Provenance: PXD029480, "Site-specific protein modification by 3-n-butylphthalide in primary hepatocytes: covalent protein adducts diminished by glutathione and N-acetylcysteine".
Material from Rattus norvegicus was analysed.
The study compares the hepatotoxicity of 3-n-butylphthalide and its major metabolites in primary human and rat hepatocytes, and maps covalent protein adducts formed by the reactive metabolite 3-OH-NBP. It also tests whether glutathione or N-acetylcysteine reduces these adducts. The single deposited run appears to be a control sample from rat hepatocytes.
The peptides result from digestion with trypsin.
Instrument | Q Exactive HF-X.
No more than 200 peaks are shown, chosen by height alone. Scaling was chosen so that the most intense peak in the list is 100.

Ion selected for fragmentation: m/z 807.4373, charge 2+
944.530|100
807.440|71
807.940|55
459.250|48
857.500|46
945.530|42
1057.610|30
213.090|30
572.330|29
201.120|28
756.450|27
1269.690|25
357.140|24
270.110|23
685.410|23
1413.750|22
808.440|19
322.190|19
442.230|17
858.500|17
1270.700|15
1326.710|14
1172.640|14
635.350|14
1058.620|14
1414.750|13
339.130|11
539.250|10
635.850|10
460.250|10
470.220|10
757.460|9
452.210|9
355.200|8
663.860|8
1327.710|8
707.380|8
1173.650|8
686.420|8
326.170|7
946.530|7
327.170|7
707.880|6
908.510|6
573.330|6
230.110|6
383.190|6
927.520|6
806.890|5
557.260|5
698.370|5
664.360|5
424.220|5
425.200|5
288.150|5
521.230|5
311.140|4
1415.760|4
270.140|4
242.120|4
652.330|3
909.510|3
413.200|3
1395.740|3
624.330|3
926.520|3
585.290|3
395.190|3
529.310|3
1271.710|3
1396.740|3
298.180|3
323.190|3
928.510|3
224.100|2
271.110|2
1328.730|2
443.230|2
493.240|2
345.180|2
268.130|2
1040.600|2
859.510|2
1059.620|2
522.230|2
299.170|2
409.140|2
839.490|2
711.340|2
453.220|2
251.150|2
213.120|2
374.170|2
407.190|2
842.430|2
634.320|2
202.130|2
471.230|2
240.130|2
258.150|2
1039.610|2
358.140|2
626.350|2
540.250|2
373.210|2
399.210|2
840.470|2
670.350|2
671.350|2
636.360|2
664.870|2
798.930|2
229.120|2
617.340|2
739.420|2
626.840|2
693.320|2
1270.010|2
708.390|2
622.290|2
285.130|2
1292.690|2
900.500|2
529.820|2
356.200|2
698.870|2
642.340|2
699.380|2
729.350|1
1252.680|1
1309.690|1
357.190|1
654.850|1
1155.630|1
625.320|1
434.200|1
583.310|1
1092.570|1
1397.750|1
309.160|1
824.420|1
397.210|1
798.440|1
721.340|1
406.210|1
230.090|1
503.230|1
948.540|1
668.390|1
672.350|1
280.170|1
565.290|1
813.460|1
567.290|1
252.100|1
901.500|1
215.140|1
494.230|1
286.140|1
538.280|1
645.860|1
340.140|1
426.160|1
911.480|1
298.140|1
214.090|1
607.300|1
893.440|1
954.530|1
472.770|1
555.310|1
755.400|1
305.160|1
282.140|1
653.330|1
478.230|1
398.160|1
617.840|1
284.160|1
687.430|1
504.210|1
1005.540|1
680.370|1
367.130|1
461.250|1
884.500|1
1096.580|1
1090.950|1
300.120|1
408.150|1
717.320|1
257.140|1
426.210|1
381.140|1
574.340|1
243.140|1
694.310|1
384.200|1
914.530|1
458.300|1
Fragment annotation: 944.530 is y8; 807.440 is p++; 807.940 is p++ 13C; 459.250 is y3; 857.500 is y7; 945.530 is y8 13C; 1057.610 is y9; 572.330 is y4; 201.120 is b2; 756.450 is y6; 1269.690 is y11; 357.140 is int SGPD; 270.110 is int GPD; 685.410 is y5; 1413.750 is y13; 808.440 is p++ 13C2; 322.190 is y2; 442.230 is b5; 858.500 is y7 13C; 1270.700 is y11 13C; 1326.710 is y12; 1172.640 is y10; 635.350 is y11++; 1058.620 is y9 13C; 1414.750 is y13 13C; 539.250 is b6-H2O; 635.850 is y11++ 13C; 460.250 is y3 13C; 757.460 is y6 13C; 355.200 is int LSGP; 663.860 is y12++; 1327.710 is y12 13C; 707.380 is y13++; 1173.650 is y10 13C; 326.170 is int PDL; 946.530 is y8 13C2; 707.880 is y13++ 13C; 573.330 is y4 13C; 383.190 is int GPDL; 927.520 is y8-NH3; 557.260 is b6; 698.370 is y13-H2O++; 664.360 is y12++ 13C; 424.220 is b5-H2O; 288.150 is b3; 1415.760 is y13 13C2; 270.140 is b3-H2O; 652.330 is b7-H2O; 413.200 is int PDLS; 1395.740 is y13-H2O; 926.520 is y8-H2O; 585.290 is int PDLSTA; 529.310 is y9++; 1271.710 is y11 13C2; 1396.740 is y13-H2O 13C; 323.190 is y2 13C; 443.230 is b5 13C; 345.180 is b4; 1040.600 is y9-NH3; 859.510 is y7 13C2; 1059.620 is y9 13C2; 839.490 is y7-H2O; 251.150 is int IH; 1039.610 is y9-H2O; 358.140 is int SGPD 13C; 626.350 is y11-H2O++; 540.250 is b6-H2O 13C; 373.210 is int LSTA; 840.470 is y7-NH3; 670.350 is b7; 798.930 is p-NH3++; 229.120 is int DL; 739.420 is y6-NH3; 626.840 is y11-NH3++; 1292.690 is b13; 356.200 is int LSGP 13C; 698.870 is y13-H2O++ 13C; 1252.680 is y11-NH3; 1309.690 is y12-NH3; 654.850 is y12-H2O++; 1155.630 is b12; 1397.750 is y13-H2O 13C2; 798.440 is p-H2O++; 668.390 is y5-NH3; 472.770 is y8++; 555.310 is y4-NH3; 755.400 is y14-NH3++; 305.160 is y2-NH3; 653.330 is b7-H2O 13C; 461.250 is y3 13C2
Top candidate: SLSGPDLSTALIHFR
Conf.: very high, 99%
Lower-ranked matches: none close
Monoisotopic mass: 1612.8573 Da
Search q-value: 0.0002
Organism: Rattus norvegicus
Order not fixed by the main ion series: S1-L2, F14-R15